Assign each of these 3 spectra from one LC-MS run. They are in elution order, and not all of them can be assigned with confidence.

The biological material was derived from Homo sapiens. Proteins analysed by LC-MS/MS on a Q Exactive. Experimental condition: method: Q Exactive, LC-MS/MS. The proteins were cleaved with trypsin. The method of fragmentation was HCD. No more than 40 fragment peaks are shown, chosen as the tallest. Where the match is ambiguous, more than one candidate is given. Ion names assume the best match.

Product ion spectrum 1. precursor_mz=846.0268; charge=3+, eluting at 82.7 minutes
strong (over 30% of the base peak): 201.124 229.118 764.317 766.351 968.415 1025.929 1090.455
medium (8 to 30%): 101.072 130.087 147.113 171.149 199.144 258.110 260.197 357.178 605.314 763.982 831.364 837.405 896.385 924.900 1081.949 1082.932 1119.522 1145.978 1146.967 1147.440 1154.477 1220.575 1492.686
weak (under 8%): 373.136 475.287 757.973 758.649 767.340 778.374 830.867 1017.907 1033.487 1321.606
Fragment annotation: a2 = 201.124, y19(2+) = 1090.455, y17(2+) = 968.415, y13(2+) = 766.351, y18(2+) = 1025.929, b2 = 229.118, immonium Q = 101.072, b3 = 357.178, y16(2+) = 924.900, y20(2+) = 1154.477, y15(2+) = 896.385, y5 = 605.314, y1 = 147.113, y1-NH3 = 130.087, internal QE = 258.110, y2 = 260.197, y14(2+) = 830.867, internal QED = 373.136
Possible sequences:
#1 DIQEDSGMEPRNEEEGN(deam)SEEIK, toss-up, 55%
#2 DIQEDSGMEPRN(deam)EEEGNSEEIK, toss-up, 45%
These differ only in where the modification sits.
Protein: CAAX prenyl protease 1 homolog (ZMPSTE24, O75844); Location: 293-314

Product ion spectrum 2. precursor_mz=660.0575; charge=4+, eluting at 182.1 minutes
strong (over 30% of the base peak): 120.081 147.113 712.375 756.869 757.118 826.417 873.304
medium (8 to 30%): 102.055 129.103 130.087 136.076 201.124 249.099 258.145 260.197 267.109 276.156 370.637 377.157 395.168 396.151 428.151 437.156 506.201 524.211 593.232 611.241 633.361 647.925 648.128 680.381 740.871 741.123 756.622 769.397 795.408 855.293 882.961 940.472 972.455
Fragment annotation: y13(2+) = 826.417, immonium F = 120.081, b7 = 873.304, y1 = 147.113, y11(2+) = 712.375, y6 = 795.408, y1-H2O = 129.103, y2 = 260.197, y15(2+) = 940.472, b2 = 267.109, b5-H2O = 593.232, y1-NH3 = 130.087, y12(2+) = 769.397, b7-H2O = 855.293, y5 = 680.381, b7(2+) = 437.156, b2-H2O = 249.099, b4-H2O = 506.201, b4 = 524.211, b5 = 611.241, b3 = 395.168, y14(2+) = 882.961, b3-H2O = 377.157, a1 = 102.055, b6-H2O(2+) = 370.637, b7-H2O(2+) = 428.151
Possible sequences:
#1 EHQESM(ox)DINNPRDFIDC(cam)FLIK, near certain, 99%
Calculated monoisotopic mass: 2636.1999 Da; Share of listed intensity explained: 73%; Protein: Cytochrome P450 2C19 (CYP2C19, P33261); Location: 250-270

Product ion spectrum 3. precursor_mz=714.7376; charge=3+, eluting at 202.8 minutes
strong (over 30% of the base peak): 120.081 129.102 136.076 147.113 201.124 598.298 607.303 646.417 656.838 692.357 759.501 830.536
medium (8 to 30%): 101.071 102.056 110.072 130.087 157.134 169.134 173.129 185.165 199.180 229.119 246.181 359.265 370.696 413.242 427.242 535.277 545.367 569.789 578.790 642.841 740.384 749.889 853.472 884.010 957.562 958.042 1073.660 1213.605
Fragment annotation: immonium F = 120.081, y8 = 830.536, b11(2+) = 607.303, a2 = 201.124, y7 = 759.501, y6 = 646.417, y1 = 147.113, b11-H2O(2+) = 598.298, y1-H2O = 129.102, b13(2+) = 692.357, b12(2+) = 656.838, b9(2+) = 535.277, immonium H = 110.072, b2 = 229.119, b11 = 1213.605, y1-NH3 = 130.087, y2 = 246.181, y3 = 359.265, y17(2+) = 884.010, immonium E = 102.056, b10-H2O(2+) = 569.789, b10(2+) = 578.790, b6(2+) = 370.696, b7 = 853.472, y11 = 1073.660, b7(2+) = 427.242, y5 = 545.367, b6 = 740.384
Possible sequences:
#1 N(deam)LFHRAISESGVALTSVLVK, near certain, 99%
Calculated monoisotopic mass: 2141.1845 Da; Share of listed intensity explained: 81%